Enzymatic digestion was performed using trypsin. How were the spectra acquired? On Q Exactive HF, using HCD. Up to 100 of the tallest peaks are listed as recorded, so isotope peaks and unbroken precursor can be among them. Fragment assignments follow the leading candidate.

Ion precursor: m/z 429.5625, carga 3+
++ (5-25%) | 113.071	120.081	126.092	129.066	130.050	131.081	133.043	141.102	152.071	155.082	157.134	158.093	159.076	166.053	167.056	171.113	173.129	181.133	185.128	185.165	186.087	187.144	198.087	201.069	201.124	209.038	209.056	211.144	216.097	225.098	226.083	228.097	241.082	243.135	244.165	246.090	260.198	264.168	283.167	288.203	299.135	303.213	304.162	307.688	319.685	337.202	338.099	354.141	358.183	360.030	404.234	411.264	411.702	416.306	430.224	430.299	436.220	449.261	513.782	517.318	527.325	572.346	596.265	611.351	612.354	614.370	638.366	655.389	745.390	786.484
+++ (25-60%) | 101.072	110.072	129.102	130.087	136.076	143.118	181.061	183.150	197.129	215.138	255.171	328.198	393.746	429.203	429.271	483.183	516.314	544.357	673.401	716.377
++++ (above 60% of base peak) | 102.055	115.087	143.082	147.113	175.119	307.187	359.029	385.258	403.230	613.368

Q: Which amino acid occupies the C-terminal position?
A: K, that is, lysine.

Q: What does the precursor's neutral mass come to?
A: 1285.666 Da, calculated as (m/z − 1.00728) × 3.

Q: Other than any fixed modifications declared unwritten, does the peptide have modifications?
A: No.

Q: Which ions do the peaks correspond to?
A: 101.072 -> a1; 102.055 -> imm. E; 129.102 -> y1-H2O; 130.087 -> y1-NH3; 147.113 -> y1; 225.098 -> b2-H2O; 226.083 -> b2-NH3; 264.168 -> y4-NH3++; 303.213 -> y2; 328.198 -> y5-H2O++; 337.202 -> y5++; 354.141 -> b3-H2O; 393.746 -> y6++; 449.261 -> y7-H2O++; 483.183 -> b4-H2O; 513.782 -> y8-H2O++; 527.325 -> y4-NH3; 544.357 -> y4; 596.265 -> b5-H2O; 655.389 -> y5-H2O; 673.401 -> y5; 786.484 -> y6

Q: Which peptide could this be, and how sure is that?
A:
* QNEELEQIRK - firm, 99%

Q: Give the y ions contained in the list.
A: y1, y2, y4, y5 and y6.

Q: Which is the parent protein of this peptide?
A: Troponin T (mup-2, Q27371, Caenorhabditis elegans), residues 346 to 355.